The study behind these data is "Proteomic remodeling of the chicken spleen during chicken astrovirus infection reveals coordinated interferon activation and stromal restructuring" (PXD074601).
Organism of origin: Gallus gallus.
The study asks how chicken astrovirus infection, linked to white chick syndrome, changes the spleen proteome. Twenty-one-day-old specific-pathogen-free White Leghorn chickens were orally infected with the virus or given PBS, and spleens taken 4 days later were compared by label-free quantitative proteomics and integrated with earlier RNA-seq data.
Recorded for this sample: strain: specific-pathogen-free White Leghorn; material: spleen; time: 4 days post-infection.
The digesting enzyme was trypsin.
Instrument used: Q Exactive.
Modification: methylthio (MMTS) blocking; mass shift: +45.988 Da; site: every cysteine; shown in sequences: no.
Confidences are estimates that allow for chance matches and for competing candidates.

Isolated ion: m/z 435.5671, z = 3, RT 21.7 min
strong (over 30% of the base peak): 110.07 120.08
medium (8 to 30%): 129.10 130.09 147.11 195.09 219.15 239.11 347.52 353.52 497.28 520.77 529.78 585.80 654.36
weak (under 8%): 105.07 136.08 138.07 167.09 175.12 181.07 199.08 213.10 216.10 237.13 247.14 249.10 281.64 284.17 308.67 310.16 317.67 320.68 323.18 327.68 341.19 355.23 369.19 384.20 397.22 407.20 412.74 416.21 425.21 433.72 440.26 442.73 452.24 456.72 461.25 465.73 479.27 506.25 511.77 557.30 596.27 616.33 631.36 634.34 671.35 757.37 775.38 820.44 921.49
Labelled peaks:
147.11  y1
284.17  y2
341.19  y3
440.26  y4
497.28  y5
634.34  y6
317.67  y6++
820.44  y8
921.49  y9
461.25  y9++
529.78  y10++
353.52  y10+++
384.20  b3
671.35  b6
130.09  y1-NH3
452.24  y9-H2O++
520.77  y10-H2O++
219.15  a2
167.09  HG-CO internal
195.09  HG internal
237.13  VH internal
239.11  HT internal
425.21  VHTS internal
110.07  immonium H
120.08  immonium F
Best hit: FVHTSVHGVGHK (very strong)
Chemical formula: C59H89N19O15
Monoisotopic mass: 1303.6786 Da
Bonds covered: 9 of 11
Residues the ladder does not order: F1-V2, S5-V6